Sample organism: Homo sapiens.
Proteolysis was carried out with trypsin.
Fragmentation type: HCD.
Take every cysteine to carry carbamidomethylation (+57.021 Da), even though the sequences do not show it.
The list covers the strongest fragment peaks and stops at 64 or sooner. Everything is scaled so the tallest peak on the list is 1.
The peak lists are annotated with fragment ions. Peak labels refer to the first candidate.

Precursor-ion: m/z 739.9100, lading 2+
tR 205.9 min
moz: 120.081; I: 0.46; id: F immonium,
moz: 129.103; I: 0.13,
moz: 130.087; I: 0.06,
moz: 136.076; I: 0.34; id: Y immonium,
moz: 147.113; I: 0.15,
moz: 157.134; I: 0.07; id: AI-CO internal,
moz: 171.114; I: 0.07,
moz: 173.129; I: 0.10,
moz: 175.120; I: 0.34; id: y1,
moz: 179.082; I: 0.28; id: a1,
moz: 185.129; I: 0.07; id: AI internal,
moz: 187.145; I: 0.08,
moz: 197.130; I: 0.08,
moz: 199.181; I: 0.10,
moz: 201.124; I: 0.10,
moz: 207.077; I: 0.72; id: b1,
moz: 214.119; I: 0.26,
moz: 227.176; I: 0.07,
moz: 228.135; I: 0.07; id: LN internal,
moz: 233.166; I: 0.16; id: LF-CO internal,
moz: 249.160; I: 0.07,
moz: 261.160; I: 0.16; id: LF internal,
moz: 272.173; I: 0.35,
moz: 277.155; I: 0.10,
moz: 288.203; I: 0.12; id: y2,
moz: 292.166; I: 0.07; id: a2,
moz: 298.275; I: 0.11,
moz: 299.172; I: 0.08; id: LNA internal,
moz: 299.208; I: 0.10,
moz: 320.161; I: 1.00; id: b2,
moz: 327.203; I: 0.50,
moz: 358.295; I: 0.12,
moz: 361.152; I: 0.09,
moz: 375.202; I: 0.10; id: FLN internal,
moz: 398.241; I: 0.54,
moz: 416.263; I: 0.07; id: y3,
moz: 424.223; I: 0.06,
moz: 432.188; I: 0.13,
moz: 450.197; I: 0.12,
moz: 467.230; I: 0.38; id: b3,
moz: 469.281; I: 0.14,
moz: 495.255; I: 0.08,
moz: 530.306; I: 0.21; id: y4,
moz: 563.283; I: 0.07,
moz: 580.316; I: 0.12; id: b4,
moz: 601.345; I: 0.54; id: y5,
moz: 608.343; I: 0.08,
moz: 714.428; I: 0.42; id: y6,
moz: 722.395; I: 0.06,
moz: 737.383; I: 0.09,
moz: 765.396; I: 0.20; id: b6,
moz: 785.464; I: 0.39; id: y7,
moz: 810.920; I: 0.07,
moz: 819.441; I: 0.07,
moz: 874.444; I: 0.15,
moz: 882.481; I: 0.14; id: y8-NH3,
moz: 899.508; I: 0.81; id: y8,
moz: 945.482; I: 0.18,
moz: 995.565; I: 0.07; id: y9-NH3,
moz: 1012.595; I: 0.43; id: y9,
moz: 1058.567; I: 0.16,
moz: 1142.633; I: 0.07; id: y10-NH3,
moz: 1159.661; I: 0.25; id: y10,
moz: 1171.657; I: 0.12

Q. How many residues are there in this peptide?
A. The peptide has 12 residues.

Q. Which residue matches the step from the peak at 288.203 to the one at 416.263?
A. The match is glutamine (Q): gap 128.060, residue mass 128.059.

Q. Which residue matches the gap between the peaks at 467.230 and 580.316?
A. Peak-to-peak difference 113.086; matches leucine or isoleucine (L/I), residue mass 113.084.

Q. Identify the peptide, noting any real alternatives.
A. (carb)-YLFLNAIANQLR
Confidence: 99%

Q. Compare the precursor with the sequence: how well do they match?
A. We calculate m/z 739.9094, so the error is +0.9 ppm.

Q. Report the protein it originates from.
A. CCR4-NOT transcription complex subunit 1 (CNOT1, A5YKK6), residues 2264 to 2275.